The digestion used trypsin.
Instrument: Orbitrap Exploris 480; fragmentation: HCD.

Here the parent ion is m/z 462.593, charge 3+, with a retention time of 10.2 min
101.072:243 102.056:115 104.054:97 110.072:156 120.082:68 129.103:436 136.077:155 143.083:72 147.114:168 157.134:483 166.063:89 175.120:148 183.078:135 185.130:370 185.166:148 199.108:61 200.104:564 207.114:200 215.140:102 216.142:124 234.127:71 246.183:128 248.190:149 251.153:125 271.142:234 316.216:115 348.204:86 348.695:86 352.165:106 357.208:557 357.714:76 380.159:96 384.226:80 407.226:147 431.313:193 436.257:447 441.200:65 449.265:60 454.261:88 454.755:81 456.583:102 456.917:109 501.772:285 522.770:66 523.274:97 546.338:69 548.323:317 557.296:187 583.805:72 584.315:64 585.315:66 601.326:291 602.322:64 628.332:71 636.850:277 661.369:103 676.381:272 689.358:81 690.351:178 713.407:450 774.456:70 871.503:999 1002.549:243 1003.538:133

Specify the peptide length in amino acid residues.
Number of residues: 12.

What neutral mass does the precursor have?
1384.757 Da, calculated as (m/z − 1.00728) × 3.

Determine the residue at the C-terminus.
Lysine, written K.

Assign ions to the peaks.
y1 +K	147.114
y3 +KR	431.313
y4 +D	546.338
y5 +D	661.369
y6 +L	774.456
y7 +P	871.503
y7++	436.257
y8 +M	1002.549
y8++	501.772
y10++ +AQ	601.326
y11++ +A	636.850
b2 +LA	185.130
b4 +AQ	384.226
y1-H2O	129.103
y9-NH3++	557.296
y11-NH3++	628.332
a2	157.134
p-NH3+++	456.917
internal-AA	143.083
internal-AQ	200.104
internal-AAQ	271.142
internal-PLDD	441.200
immonium Q	101.072
immonium M	104.054

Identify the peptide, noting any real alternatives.
LAAQMPLDDKRK
ID confidence: 99%

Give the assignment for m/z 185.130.
The m/z 185.130 peak is b2, meaning the first 2 residues (LA), charge 1+.